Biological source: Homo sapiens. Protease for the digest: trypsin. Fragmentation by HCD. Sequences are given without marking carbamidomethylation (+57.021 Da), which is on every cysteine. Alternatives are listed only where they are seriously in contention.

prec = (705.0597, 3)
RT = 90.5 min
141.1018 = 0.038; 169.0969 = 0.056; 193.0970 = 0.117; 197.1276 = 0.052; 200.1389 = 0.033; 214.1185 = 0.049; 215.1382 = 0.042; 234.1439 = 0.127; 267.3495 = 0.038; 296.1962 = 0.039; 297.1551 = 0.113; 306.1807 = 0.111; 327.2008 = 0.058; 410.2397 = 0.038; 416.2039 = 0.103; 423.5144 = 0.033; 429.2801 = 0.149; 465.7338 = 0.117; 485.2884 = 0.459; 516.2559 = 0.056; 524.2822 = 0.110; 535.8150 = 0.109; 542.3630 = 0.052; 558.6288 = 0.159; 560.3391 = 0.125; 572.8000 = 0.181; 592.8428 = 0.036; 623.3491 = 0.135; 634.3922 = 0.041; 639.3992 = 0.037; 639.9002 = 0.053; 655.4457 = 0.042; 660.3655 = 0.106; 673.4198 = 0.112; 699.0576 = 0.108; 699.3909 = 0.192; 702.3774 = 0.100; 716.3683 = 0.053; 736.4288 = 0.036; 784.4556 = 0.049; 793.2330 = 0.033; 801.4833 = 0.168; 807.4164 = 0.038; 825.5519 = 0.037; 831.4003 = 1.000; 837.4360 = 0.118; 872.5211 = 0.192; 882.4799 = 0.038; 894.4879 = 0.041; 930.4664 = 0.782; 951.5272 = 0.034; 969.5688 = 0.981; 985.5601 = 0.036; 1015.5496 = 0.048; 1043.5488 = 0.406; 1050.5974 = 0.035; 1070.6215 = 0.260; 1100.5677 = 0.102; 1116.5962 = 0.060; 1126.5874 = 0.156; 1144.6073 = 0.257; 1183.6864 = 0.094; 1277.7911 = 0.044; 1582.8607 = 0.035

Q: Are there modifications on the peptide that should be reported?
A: Yes, as follows: deamidation on N4.

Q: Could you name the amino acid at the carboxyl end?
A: It is lysine (K).

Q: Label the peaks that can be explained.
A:
234.1439  y2
560.3391  y5
673.4198  y6
801.4833  y7
872.5211  y8
969.5688  y9
485.2884  y9(2+)
1070.6215  y10
535.8150  y10(2+)
1183.6864  y11
699.3909  y13(2+)
516.2559  b4
716.3683  b6
831.4003  b7
416.2039  b7(2+)
930.4664  b8
465.7338  b8(2+)
1043.5488  b9
1144.6073  b10
572.8000  b10(2+)
215.1382  y4-NH3(2+)
784.4556  y7-NH3
1126.5874  b10-H2O
1015.5496  a9
1116.5962  a10
699.0576  precursor-H2O(3+)
141.1018  internal PA-CO
169.0969  internal PA
214.1185  internal NV
297.1551  internal PAQ
327.2008  internal LNV
410.2397  internal PAQL
524.2822  internal PAQLN
623.3491  internal PAQLNV

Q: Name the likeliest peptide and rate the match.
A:
1. RPFN[Deamidated]VTDVLTPAQLNVLSK (near certain, 99%)

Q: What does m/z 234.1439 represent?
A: Ion y2 is the peak at m/z 234.1439: the last 2 residues (SK), charge 1+.